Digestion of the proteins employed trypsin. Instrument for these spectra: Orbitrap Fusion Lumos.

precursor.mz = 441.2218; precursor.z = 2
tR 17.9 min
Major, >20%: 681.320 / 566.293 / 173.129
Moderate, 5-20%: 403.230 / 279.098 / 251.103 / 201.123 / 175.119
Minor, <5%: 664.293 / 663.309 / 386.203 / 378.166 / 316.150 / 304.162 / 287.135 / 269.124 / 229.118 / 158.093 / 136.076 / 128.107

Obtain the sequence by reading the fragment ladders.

Converting the precursor at m/z 441.2218 (2+) to neutral mass gives 880.429 Da.

From the C-terminus, the y series, with water plus one proton (19.018) as its origin:
y1 175.119: +156.101 = R
y2 304.162: +129.043 = E
y3 403.230: +99.068 = V
y4 566.293: +163.063 = Y
y5 681.320: +115.027 = D
Remaining mass between the last y ion and MH+: 200.12 = perhaps L/I + S, or T + V (order unknown)

b series, N-terminal end first, starting from the mass of a proton (1.007):
b2 201.123: +200.116 = perhaps L/I + S, or T + V (order unknown)
b3 316.150: +115.027 = D

Reading, N- to C-terminus: <gap 200.116>DYVER (unresolved stretches are given as masses).

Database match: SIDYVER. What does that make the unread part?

The gap of 200.116 is SI, calculated 200.116.
Peptide mass: 880.429 Da (calculated).

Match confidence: secure
Ion assignments: 175.119 = y(1), 304.162 = y(2), 403.230 = y(3), 566.293 = y(4), 681.320 = y(5), 201.123 = b(2), 316.150 = b(3), 158.093 = y(1)-NH3, 287.135 = y(2)-NH3, 386.203 = y(3)-NH3, 663.309 = y(5)-H2O, 664.293 = y(5)-NH3, 173.129 = a(2), 229.118 = int(ID), 251.103 = int(DY-CO), 279.098 = int(DY), 378.166 = int(DYV), 136.076 = Imm-Y